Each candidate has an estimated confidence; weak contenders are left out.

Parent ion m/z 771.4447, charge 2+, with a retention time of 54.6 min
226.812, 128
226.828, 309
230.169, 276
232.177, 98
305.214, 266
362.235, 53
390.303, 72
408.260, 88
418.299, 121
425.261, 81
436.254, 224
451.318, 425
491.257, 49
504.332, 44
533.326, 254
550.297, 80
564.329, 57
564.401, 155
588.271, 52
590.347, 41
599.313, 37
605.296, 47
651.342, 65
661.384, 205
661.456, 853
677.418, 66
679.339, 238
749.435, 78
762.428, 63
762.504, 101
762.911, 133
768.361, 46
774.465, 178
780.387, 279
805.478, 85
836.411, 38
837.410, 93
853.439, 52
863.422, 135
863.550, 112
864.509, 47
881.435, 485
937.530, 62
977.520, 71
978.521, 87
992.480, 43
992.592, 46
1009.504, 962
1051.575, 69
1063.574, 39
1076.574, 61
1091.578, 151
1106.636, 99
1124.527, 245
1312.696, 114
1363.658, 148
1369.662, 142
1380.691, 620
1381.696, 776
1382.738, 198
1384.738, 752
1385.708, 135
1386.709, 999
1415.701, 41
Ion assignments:
451.318	y1
564.401	y2
661.456	y3
762.504	y4
863.550	y5
992.592	y6
1106.636	y7
436.254	b1
550.297	b2
679.339	b3
780.387	b4
881.435	b5
1091.578	b7
863.422	b5-H2O
408.260	a1
651.342	a3
853.439	a5
1063.574	a7
305.214	cleaved tag
Assignment: [+304.2071]-MNETTPLK[+304.2071]
Confidence in the match: high
Also possible: none found
Modifications: a TMTpro tag on the N-terminus and a TMTpro tag on K8
Calculated mass: 1540.8780 Da
Bonds covered: 7 of 7
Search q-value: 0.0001
From protein: GTPase HflX (hflX, Q6MIB6)
Residues: 1-8
Precursor neutral mass: 1540.875 Da
Apparently also in the isolation window: [+304.2071]-LDGALYNQSTR (2+), giving y4 491.257, b2 533.326, b3 590.347, y5 605.296, b4 661.384, y6 768.361, b5 774.465, b6 937.530, y9 1009.504, b7 1051.575, y10 1124.527

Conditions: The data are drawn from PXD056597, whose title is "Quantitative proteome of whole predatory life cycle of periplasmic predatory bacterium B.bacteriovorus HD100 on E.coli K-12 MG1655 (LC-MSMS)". The sample analysed here came from Bdellovibrio bacteriovorus HD100. Sample details: strain: HD100 and K-12 MG1655; material: cell pellet; genotype: wild type; medium: Ca/HEPES buffer. enzyme=trypsin. Instrument: Orbitrap Fusion Lumos.